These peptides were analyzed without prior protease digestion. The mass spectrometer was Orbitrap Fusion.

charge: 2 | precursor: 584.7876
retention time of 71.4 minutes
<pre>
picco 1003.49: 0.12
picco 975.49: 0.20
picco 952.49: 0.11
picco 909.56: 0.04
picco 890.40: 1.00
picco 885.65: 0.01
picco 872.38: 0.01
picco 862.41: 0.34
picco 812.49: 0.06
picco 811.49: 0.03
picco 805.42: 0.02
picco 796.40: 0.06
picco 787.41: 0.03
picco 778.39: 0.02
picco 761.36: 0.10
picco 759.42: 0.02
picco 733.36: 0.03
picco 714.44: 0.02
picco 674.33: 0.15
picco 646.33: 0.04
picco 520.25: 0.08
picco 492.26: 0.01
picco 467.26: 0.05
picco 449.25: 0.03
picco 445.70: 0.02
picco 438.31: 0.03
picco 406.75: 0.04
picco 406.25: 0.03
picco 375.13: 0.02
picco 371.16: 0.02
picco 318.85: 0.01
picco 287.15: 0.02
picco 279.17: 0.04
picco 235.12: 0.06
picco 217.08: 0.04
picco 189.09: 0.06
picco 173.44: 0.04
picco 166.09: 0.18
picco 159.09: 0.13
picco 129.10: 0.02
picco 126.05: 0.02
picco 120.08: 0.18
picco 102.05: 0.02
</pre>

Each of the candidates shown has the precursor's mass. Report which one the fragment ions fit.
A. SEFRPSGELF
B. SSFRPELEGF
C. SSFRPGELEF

Result: A, SEFRPSGELF.

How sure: firm
Explained peaks: 102.05: imm(E); 120.08: imm(F); 166.09: y1; 189.09: a2; 217.08: b2; 279.17: y2; 371.16: internal PSGE; 445.70: b8^2; 492.26: a4; 520.25: b4; 733.36: a7; 761.36: b7; 787.41: y7-18; 805.42: y7; 862.41: a8; 890.40: b8; 952.49: y8; 975.49: a9; 1003.49: b9